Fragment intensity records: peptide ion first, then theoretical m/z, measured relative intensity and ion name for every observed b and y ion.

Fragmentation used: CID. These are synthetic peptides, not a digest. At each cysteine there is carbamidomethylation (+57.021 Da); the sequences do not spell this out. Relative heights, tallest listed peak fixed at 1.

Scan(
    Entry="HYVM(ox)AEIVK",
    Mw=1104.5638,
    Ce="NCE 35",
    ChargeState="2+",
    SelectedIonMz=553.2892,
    ions=[(246.181, 0.07, "y2"), (274.120, 0.04, "b4^2"), (280.176, 0.01, "y5^2"), (301.130, 0.63, "b2"), (309.639, 0.02, "b5^2"), (359.265, 0.09, "y3"), (374.160, 0.07, "b6^2"), (400.198, 0.06, "b3"), (403.228, 0.03, "y7^2"), (430.702, 0.14, "b7^2"), (480.236, 0.03, "b8^2"), (488.308, 0.50, "y4"), (547.233, 0.02, "b4"), (559.345, 0.03, "y5"), (618.270, 0.09, "b5"), (706.380, 0.17, "y6"), (747.313, 0.24, "b6"), (805.449, 1.00, "y7"), (860.397, 0.26, "b7"), (959.466, 0.30, "b8"), (968.512, 0.42, "y8")]
)

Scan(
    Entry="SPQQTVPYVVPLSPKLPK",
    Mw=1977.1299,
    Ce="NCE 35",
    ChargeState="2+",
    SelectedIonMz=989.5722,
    ions=[(313.151, 0.01, "b3"), (357.250, 0.01, "y3"), (441.209, 0.04, "b4"), (485.345, 0.01, "y4"), (542.257, 0.03, "b5"), (582.397, 0.06, "y5"), (641.325, 0.15, "b6"), (669.413, 0.04, "y12^2"), (669.429, 0.04, "y6"), (718.947, 0.01, "y13^2"), (738.378, 0.01, "b7"), (769.471, 0.01, "y14^2"), (782.513, 0.01, "y7"), (811.451, 0.01, "b15^2"), (833.501, 0.04, "y15^2"), (867.993, 0.05, "b16^2"), (879.566, 0.30, "y8"), (897.530, 0.02, "y16^2"), (901.441, 0.03, "b8"), (916.519, 0.01, "b17^2"), (978.635, 0.10, "y9"), (1000.510, 0.02, "b9"), (1077.703, 0.04, "y10"), (1099.578, 0.08, "b10"), (1196.631, 0.01, "b11"), (1240.766, 0.01, "y11"), (1309.715, 0.01, "b12"), (1337.819, 1.00, "y12"), (1396.747, 0.02, "b13"), (1436.888, 0.07, "y13"), (1493.800, 0.01, "b14"), (1537.935, 0.04, "y14"), (1621.895, 0.01, "b15"), (1665.994, 0.01, "y15"), (1734.979, 0.04, "b16"), (1794.052, 0.01, "y16"), (1832.032, 0.01, "b17")]
)

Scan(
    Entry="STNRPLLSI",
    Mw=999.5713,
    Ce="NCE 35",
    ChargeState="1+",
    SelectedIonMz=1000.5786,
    ions=[(303.130, 0.01, "b3"), (332.218, 0.03, "y3"), (445.302, 0.02, "y4"), (459.231, 1.00, "b4"), (542.355, 0.33, "y5"), (556.284, 0.03, "b5"), (669.368, 0.12, "b6"), (698.456, 0.15, "y6"), (782.452, 0.40, "b7"), (812.499, 0.14, "y7"), (869.484, 0.96, "b8"), (913.547, 0.05, "y8")]
)

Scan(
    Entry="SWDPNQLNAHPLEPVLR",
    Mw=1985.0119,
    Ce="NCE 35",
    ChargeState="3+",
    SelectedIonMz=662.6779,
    ions=[(274.119, 0.11, "b2"), (288.203, 0.01, "y2"), (307.187, 0.01, "y5^2"), (387.271, 0.01, "y3"), (389.146, 0.10, "b3"), (412.255, 0.01, "y7^2"), (480.785, 0.01, "y8^2"), (484.324, 0.01, "y4"), (486.198, 0.01, "b4"), (516.303, 0.02, "y9^2"), (573.325, 0.05, "y10^2"), (582.265, 0.01, "b10^2"), (600.241, 0.01, "b5"), (613.367, 0.01, "y5"), (629.867, 0.06, "y11^2"), (687.333, 0.01, "b12^2"), (693.896, 0.02, "y12^2"), (726.451, 0.01, "y6"), (728.300, 0.01, "b6"), (750.918, 0.03, "y13^2"), (751.855, 0.01, "b13^2"), (799.444, 0.81, "y14^2"), (800.381, 0.27, "b14^2"), (823.504, 0.03, "y7"), (841.384, 0.01, "b7"), (856.958, 1.00, "y15^2"), (906.457, 0.01, "b16^2"), (949.997, 0.01, "y16^2"), (955.427, 0.01, "b8"), (960.562, 0.03, "y8"), (1026.464, 0.01, "b9"), (1031.600, 0.01, "y9"), (1145.643, 0.01, "y10"), (1163.523, 0.01, "b10")]
)

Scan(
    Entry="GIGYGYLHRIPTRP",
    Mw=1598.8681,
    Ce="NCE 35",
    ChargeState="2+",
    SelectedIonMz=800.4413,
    ions=[(228.134, 0.01, "b3"), (272.172, 0.01, "y2"), (373.219, 0.02, "y3"), (391.198, 0.02, "b4"), (431.216, 0.01, "b8^2"), (438.762, 0.02, "y7^2"), (448.219, 0.01, "b5"), (470.272, 0.16, "y4"), (495.304, 0.01, "y8^2"), (509.267, 0.04, "b9^2"), (583.356, 0.26, "y5"), (605.346, 0.03, "y10^2"), (611.282, 0.03, "b6"), (614.335, 0.03, "b11^2"), (664.859, 0.03, "b12^2"), (686.878, 0.03, "y11^2"), (715.389, 0.06, "y12^2"), (724.366, 0.12, "b7"), (739.457, 0.04, "y6"), (742.910, 1.00, "b13^2"), (771.931, 0.90, "y13^2"), (861.425, 0.06, "b8"), (876.516, 0.03, "y7"), (989.600, 0.02, "y8"), (1017.526, 0.11, "b9"), (1130.611, 0.12, "b10"), (1152.664, 0.01, "y9"), (1209.685, 0.01, "y10"), (1227.663, 0.01, "b11"), (1328.711, 0.01, "b12"), (1484.812, 0.01, "b13")]
)

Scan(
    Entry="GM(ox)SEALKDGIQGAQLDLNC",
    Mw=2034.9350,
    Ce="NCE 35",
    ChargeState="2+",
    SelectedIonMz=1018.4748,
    ions=[(292.096, 0.01, "b3"), (293.091, 0.07, "y2"), (406.175, 0.16, "y3"), (421.139, 0.04, "b4"), (453.205, 0.05, "b9^2"), (492.176, 0.05, "b5"), (509.747, 0.02, "b10^2"), (521.202, 0.21, "y4"), (573.777, 0.01, "b11^2"), (602.287, 0.01, "b12^2"), (605.260, 0.31, "b6"), (634.286, 0.33, "y5"), (716.348, 0.08, "y13^2"), (733.355, 0.16, "b7"), (758.377, 0.06, "b15^2"), (762.345, 0.60, "y6"), (772.891, 0.07, "y14^2"), (808.409, 0.14, "y15^2"), (815.891, 0.22, "b16^2"), (833.382, 0.17, "y7"), (848.382, 0.37, "b8"), (872.433, 0.36, "b17^2"), (872.930, 0.36, "y16^2"), (890.404, 0.65, "y8"), (905.403, 0.12, "b9"), (916.446, 0.21, "y17^2"), (929.454, 1.00, "b18^2"), (989.964, 0.03, "y18^2"), (1018.462, 0.01, "y9"), (1018.487, 0.01, "b10"), (1131.546, 0.11, "y10"), (1146.546, 0.93, "b11"), (1188.568, 0.27, "y11"), (1203.567, 0.20, "b12"), (1274.604, 0.80, "b13"), (1303.595, 0.31, "y12"), (1402.663, 0.53, "b14"), (1431.690, 0.44, "y13"), (1515.747, 0.64, "b15"), (1544.774, 0.12, "y14"), (1615.811, 0.12, "y15"), (1630.774, 0.32, "b16"), (1743.858, 0.29, "b17"), (1744.853, 0.33, "y16"), (1831.885, 0.01, "y17"), (1857.901, 0.01, "b18"), (1978.921, 0.01, "y18")]
)

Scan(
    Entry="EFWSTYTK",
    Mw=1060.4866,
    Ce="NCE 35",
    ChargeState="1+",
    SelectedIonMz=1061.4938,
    ions=[(411.224, 0.48, "y3"), (463.198, 0.24, "b3"), (512.271, 0.41, "y4"), (550.230, 0.05, "b4"), (599.304, 0.67, "y5"), (651.277, 0.12, "b5"), (785.383, 1.00, "y6"), (814.341, 0.46, "b6"), (915.388, 0.56, "b7"), (932.451, 0.52, "y7")]
)

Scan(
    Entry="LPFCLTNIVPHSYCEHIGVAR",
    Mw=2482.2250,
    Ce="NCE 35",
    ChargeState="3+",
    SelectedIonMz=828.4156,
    ions=[(246.156, 0.02, "y2"), (326.698, 0.03, "y6^2"), (345.224, 0.01, "y3"), (358.213, 0.03, "b3"), (391.219, 0.01, "y7^2"), (402.246, 0.07, "y4"), (471.235, 0.03, "y8^2"), (515.330, 0.05, "y5"), (518.243, 0.09, "b4"), (552.766, 0.01, "y9^2"), (596.282, 0.12, "y10^2"), (631.327, 0.09, "b5"), (646.845, 0.06, "b11^2"), (652.389, 0.19, "y6"), (664.812, 0.29, "y11^2"), (690.361, 0.07, "b12^2"), (713.338, 1.00, "y12^2"), (732.375, 0.14, "b6"), (762.872, 0.56, "y13^2"), (781.432, 0.11, "y7"), (819.414, 0.61, "y14^2"), (846.418, 0.18, "b7"), (851.908, 0.02, "b14^2"), (876.436, 0.20, "y15^2"), (916.429, 0.05, "b15^2"), (926.960, 0.57, "y16^2"), (941.462, 0.17, "y8"), (959.502, 0.20, "b8"), (983.502, 0.37, "y17^2"), (984.958, 0.10, "b16^2"), (1041.500, 0.34, "b17^2"), (1058.570, 0.34, "b9"), (1063.517, 0.46, "y18^2"), (1070.011, 0.04, "b18^2"), (1104.526, 0.16, "y9"), (1119.545, 0.07, "b19^2"), (1137.051, 0.27, "y19^2"), (1155.064, 0.07, "b20^2"), (1155.623, 0.04, "b10"), (1191.557, 0.26, "y10"), (1292.682, 0.01, "b11"), (1328.616, 0.03, "y11"), (1379.714, 0.02, "b12"), (1425.669, 0.24, "y12"), (1524.738, 0.02, "y13"), (1637.822, 0.01, "y14")]
)

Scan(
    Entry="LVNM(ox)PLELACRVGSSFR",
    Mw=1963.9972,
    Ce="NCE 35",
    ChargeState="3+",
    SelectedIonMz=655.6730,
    ions=[(213.160, 0.03, "b2"), (277.140, 0.01, "y5^2"), (322.187, 0.01, "y2"), (327.203, 0.04, "b3"), (404.725, 0.01, "y7^2"), (409.219, 0.01, "y3"), (474.238, 0.08, "b4"), (484.740, 0.02, "y8^2"), (496.251, 0.01, "y4"), (520.259, 0.03, "y9^2"), (553.273, 0.03, "y5"), (571.291, 0.01, "b5"), (576.801, 0.07, "y10^2"), (641.322, 0.05, "y11^2"), (652.341, 0.01, "y6"), (684.375, 0.01, "b6"), (697.864, 0.03, "y12^2"), (706.873, 0.01, "b12^2"), (735.384, 0.01, "b13^2"), (746.390, 1.00, "y13^2"), (778.900, 0.01, "b14^2"), (808.442, 0.01, "y7"), (813.417, 0.01, "b7"), (819.908, 0.16, "y14^2"), (822.416, 0.01, "b15^2"), (876.930, 0.90, "y15^2"), (926.464, 0.03, "y16^2"), (926.502, 0.03, "b8"), (968.473, 0.01, "y8"), (997.539, 0.01, "b9"), (1157.569, 0.01, "b10")]
)